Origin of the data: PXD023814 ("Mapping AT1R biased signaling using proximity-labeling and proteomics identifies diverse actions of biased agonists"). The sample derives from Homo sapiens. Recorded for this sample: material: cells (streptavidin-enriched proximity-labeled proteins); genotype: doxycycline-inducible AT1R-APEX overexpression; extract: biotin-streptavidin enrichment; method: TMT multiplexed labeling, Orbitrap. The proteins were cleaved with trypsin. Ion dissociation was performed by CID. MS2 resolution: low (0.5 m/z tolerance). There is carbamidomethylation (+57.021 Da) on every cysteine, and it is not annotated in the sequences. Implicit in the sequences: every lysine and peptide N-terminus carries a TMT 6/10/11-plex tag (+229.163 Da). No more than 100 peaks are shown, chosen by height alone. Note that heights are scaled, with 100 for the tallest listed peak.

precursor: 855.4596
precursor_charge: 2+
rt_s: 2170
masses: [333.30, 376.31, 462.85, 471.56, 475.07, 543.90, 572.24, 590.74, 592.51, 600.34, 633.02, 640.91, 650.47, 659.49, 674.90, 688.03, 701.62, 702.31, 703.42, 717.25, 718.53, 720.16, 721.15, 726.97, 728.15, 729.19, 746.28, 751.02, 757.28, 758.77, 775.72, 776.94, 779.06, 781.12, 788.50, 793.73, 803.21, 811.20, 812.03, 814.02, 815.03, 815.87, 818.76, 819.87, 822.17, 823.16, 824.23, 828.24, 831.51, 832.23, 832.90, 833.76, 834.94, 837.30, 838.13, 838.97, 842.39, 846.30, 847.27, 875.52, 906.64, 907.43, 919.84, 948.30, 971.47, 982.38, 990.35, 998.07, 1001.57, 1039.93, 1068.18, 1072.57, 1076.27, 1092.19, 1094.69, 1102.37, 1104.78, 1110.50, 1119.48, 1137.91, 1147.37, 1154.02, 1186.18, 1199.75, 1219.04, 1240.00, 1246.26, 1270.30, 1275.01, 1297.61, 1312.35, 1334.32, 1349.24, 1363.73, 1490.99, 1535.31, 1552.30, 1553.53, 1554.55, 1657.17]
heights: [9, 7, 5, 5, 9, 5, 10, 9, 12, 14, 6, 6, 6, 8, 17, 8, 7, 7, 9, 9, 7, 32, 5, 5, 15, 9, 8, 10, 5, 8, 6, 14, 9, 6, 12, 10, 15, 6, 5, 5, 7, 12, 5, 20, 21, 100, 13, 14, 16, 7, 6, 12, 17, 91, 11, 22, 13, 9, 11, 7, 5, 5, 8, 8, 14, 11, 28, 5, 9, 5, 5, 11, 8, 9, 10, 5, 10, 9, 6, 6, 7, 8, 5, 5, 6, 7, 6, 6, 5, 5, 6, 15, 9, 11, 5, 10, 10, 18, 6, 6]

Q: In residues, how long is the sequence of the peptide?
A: It has 10 residues.

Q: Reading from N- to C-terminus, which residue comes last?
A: Lysine, K.

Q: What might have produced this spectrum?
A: LQEQFDEQSK
Probability: 0.99
Lower-ranked matches: -

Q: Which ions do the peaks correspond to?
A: a3 at 572.24, b3 at 600.34, y4-H2O at 702.31, y4 at 720.16, y4 isotope at 721.15, b4 at 728.15, b4 isotope at 729.19, prec-H2O++ at 846.30, y6 at 982.38, b6 at 990.35, b7-NH3 at 1102.37, y7 at 1110.50, b7 at 1119.48, b9 at 1334.32

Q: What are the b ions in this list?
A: b3, b4, b6, b7 and b9.

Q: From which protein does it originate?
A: Golgin subfamily B member 1 (GOLGB1, Q14789), residues 1215 to 1224.

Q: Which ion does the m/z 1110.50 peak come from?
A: The identity of the m/z 1110.50 peak is y7: the last 7 residues (QFDEQSK), charge 1+.

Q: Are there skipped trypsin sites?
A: Zero.